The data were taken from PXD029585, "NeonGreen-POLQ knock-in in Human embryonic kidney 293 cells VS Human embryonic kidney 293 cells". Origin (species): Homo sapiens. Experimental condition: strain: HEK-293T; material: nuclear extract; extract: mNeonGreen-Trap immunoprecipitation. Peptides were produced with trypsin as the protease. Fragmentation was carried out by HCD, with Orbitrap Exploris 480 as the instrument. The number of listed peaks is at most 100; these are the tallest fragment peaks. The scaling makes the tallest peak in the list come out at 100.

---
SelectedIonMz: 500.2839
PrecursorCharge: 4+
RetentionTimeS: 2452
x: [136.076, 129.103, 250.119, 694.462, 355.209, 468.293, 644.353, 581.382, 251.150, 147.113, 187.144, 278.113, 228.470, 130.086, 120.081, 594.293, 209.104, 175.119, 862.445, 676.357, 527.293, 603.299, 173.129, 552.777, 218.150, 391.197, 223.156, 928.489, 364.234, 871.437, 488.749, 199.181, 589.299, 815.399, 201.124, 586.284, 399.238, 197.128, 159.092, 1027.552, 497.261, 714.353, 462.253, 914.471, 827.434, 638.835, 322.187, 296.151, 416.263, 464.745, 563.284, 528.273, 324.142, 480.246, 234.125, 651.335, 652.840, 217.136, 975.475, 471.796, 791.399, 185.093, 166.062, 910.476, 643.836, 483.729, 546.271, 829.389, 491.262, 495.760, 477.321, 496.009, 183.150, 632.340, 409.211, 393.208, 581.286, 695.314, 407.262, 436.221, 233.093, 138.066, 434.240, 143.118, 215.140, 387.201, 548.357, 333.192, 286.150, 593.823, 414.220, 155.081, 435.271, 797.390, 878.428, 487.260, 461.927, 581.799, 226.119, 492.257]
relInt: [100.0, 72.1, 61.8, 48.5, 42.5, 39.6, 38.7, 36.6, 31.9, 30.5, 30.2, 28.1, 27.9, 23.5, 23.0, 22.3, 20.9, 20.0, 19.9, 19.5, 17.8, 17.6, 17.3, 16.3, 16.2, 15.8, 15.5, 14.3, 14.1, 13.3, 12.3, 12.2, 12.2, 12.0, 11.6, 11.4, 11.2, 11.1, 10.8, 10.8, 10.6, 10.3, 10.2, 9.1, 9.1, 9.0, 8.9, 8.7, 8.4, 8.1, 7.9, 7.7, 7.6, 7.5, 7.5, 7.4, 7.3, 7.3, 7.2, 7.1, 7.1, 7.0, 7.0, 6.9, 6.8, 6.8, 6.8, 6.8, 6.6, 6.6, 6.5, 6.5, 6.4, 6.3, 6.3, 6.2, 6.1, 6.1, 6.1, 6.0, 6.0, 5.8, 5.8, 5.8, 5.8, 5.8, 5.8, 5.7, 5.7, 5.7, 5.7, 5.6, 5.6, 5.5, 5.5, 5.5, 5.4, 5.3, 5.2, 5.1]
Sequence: NYLKERGDQTVLILHAK
How sure: 0.99
Mods: none; Monoisotopic mass: 1997.1058 Da; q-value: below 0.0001; Source protein: Recombining binding protein suppressor of hairless (RBPJ, Q06330); Position in protein: 38-54; Measured neutral mass: 1997.106 Da; Order not shown by the fragments: N1-Y2, K4-D8
Fragment assignments:
* 136.076 = imm(Y)
* 129.103 = y1-H2O
* 250.119 = a2
* 694.462 = y6
* 355.209 = y3
* 468.293 = y4
* 581.382 = y5
* 147.113 = y1
* 278.113 = b2
* 130.086 = y1-NH3
* 594.293 = b10-H2O²⁺
* 603.299 = b10²⁺
* 552.777 = b9²⁺
* 218.150 = y2
* 391.197 = b3
* 364.234 = int. ILH
* 488.749 = b8²⁺
* 201.124 = y2-NH3
* 322.187 = int. LHA
* 652.840 = b11²⁺
* 643.836 = b11-H2O²⁺
* 477.321 = int. LILH
* 435.271 = int. ILHA
Probable second peptide in the scan: HLQTYGEHYPLDHFDK, 4+, precursor 500.74. Ions: b2 251.150, y3 409.211, y4 546.271, b7 829.389, y7 871.437